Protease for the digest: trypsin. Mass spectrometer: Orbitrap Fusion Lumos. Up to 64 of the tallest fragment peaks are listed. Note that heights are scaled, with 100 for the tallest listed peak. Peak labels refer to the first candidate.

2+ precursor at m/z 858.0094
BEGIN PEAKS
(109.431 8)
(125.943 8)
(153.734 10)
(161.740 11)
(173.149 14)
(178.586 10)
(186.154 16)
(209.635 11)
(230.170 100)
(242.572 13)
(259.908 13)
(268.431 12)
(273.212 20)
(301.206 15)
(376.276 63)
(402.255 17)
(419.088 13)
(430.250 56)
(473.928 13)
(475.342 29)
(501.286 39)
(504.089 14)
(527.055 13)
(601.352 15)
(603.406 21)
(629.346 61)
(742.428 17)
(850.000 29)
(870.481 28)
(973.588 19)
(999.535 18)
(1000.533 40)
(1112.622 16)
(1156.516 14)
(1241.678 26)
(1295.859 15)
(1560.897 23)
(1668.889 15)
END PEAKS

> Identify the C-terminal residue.
Lysine (K)

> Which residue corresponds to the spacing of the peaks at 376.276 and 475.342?
Gap: 99.066 | Match: valine (V) | Residue mass: 99.068

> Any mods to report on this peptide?
Yes, the following: a TMT 6/10/11-plex tag on the N-terminus and a TMT 6/10/11-plex tag on K11.

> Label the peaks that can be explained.
cleaved tag 230.17 | a1 273.21 | b1 301.21 | y1 376.28 | a2 402.26 | b2 430.25 | y2 475.34 | b3 501.29 | a4 601.35 | y3 603.41 | b4 629.35 | b5 742.43 | b6 870.48 | y6 973.59 | b7 999.54 | b8 1112.62

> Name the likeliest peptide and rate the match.
(tmt)-AEAQLQELQVK(tmt)
Match confidence: 0.99
Alternatives: none close

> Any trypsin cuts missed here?
None.

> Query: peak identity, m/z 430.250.
Assignment for m/z 430.250: b2, i.e. the first 2 residues (AE), charge 1+.

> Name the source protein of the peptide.
Myosin-9 (MYH9, Q258K2), residues 1250 to 1260.

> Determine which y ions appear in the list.
y1, y2, y3 and y6.